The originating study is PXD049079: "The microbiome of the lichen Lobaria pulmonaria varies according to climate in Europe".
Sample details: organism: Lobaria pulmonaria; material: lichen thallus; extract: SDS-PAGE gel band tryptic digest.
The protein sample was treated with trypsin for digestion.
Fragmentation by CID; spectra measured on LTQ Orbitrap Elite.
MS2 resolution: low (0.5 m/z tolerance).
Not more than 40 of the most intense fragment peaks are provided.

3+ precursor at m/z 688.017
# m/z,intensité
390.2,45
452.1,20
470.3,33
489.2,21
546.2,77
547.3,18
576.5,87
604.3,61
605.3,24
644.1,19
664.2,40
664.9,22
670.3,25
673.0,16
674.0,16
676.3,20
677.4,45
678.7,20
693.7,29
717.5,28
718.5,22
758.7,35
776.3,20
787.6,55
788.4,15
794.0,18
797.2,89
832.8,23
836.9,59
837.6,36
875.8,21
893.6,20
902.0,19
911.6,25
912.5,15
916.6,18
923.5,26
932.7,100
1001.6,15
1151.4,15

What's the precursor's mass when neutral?
In daltons, 2061.029, from (m/z − 1.00728) × 3.

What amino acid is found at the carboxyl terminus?
K, lysine.

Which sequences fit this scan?
VVISAPSADAPMFVMGVNEK - high, 99%

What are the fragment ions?
390.2	y3
470.3	b5
489.2	y4
546.2	y5
547.3	y5 13C
576.5	y10 2+
644.1	b13 2+
677.4	y6
693.7	b14 2+
758.7	b15 2+
776.3	y7
787.6	b16 2+
797.2	y15 2+
832.8	y16 2+
836.9	b17 2+
875.8	y17 2+
911.6	b10
912.5	b10 13C
923.5	y8
932.7	y18 2+

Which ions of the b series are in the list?
b5, b10, b13, b14, b15, b16 and b17.

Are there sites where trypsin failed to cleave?
None were missed.

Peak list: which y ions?
y3, y4, y5, y6, y7, y8, y10, y15, y16, y17 and y18.

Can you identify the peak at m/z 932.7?
m/z 932.7 is labelled y18 2+, which refers to the last 18 residues (ISAPSADAPMFVMGVNEK), charge 2+.